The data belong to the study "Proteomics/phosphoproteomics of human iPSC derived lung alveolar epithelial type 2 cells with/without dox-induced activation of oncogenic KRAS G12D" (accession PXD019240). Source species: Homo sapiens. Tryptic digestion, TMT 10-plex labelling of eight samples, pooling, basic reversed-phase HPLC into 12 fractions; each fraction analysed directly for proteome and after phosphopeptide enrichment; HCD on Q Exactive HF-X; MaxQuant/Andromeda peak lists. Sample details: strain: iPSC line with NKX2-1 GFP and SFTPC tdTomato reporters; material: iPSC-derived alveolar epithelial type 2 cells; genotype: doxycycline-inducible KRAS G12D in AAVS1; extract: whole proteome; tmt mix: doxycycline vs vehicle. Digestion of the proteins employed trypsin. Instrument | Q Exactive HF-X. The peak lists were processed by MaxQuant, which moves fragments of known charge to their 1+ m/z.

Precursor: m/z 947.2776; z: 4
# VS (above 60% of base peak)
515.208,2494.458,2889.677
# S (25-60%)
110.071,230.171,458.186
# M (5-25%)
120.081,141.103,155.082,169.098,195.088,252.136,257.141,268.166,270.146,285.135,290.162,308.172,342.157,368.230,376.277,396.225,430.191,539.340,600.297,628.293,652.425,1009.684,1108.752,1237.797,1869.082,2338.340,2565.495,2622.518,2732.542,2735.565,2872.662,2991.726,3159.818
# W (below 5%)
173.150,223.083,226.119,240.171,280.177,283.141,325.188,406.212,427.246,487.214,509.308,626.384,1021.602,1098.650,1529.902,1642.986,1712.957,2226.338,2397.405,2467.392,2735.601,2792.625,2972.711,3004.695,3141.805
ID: (+42.01)-MFHGIPATPGIGAPGNK(+229.16)PELYEEVK(+229.16)LYK(+229.16) (secure, 99%)
Elemental formula: C168[13C]12H280N37[15N]3O46S
Monoisotopic mass: 3785.0835 Da
Precursor mass error: -0.6 ppm
Backbone bonds with an ion: 20 of 27
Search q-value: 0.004
From protein: Vacuolar protein sorting-associated protein 28 homolog (VPS28, Q9UK41)
Protein positions: 1-28
Organism: Homo sapiens
Precursor neutral mass: 3785.081 Da
Order taken from the database: M1-H3, P6-T8, G15-N16, P18-E19, Y21-E22
Peak identities: 376.277 = y1; 539.340 = y2; 652.425 = y3; 1009.684 = y4; 1108.752 = y5; 1237.797 = y6; 1529.902 = y8; 1642.986 = y9; 1869.082 = y11; 2226.338 = y12; 2397.405 = y14; 2494.458 = y15; 2565.495 = y16; 2622.518 = y17; 2735.601 = y18; 2792.625 = y19; 2889.677 = y20; 458.186 = b3; 515.208 = b4; 628.293 = b5; 2872.662 = y20-NH3; 2972.711 = y21-H2O; 3141.805 = y23-NH3; 430.191 = a3; 487.214 = a4; 600.297 = a5; 141.103 = int. PA-CO; 155.082 = int. PG; 169.098 = int. PA; 195.088 = int. HG; 226.119 = int. GAP; 252.136 = int. PAT-H2O; 257.141 = int. FH-CO; 268.166 = int. GIP; 270.146 = int. PAT; 283.141 = int. GAPG; 285.135 = int. FH; 308.172 = int. HGI; 325.188 = int. PGIG; 342.157 = int. FHG; 396.225 = int. PGIGA; 626.384 = int. PGNK(+229.16); 110.071 = Imm-H; 120.081 = Imm-F; 230.171 = tag ion